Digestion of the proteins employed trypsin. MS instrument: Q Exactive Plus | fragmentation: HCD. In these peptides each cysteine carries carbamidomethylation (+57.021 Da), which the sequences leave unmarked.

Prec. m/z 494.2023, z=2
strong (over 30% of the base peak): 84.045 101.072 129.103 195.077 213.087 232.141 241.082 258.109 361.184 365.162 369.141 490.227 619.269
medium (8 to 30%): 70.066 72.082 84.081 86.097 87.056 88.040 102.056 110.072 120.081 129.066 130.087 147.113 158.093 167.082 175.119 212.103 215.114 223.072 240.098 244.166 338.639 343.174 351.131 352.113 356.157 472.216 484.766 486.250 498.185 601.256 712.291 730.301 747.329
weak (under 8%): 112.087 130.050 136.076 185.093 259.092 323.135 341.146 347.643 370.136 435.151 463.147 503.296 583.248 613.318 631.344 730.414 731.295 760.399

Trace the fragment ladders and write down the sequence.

With m/z 494.2023 and charge 2+, the precursor has a neutral mass of 986.390 Da.

y ladder (C-terminus first), start = water + proton (19.018):
y1 175.119: +156.101 = R
y2 232.141: +57.022 = G
y3 361.184: +129.043 = E
y4 490.227: +129.043 = E
y5 619.269: +129.042 = E
y6 747.329: +128.060 = Q
From the last y ion up to MH+: 240.07 = unidentified residues

b fragments, read from the N-terminus, starting with one proton (1.007):
b ion 241.082: +240.075 = unidentified residues
b ion 369.141: +128.059 = Q
b ion 498.185: +129.044 = E

The steps fix <gap 240.075>QEEEGR, where a mass stands for residues that they leave open.

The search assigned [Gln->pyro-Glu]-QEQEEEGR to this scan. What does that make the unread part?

The gap of 240.075 is [Gln->pyro-Glu]-QE, calculated 240.075.
Peptide mass: 986.394 Da (calculated).

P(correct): 99%
Fragment annotation:
- y1, 175.119
- y2, 232.141
- y3, 361.184
- y4, 490.227
- y5, 619.269
- y6, 747.329
- b2, 241.082
- b3, 369.141
- b4, 498.185
- y1-17, 158.093
- y2-17, 215.114
- y3-18, 343.174
- y4-18, 472.216
- y5-18, 601.256
- y6-17, 730.301
- y6-18^2+, 365.162
- b2-18, 223.072
- b3-18, 351.131
- b3-17, 352.113
- a1, 84.045
- a2, 213.087
- a3, 341.146
- int(EQ-18), 240.098
- int(EQ), 258.109
- int(EE), 259.092
- imm Q, 101.072
- imm E, 102.056
- imm R-17, 112.087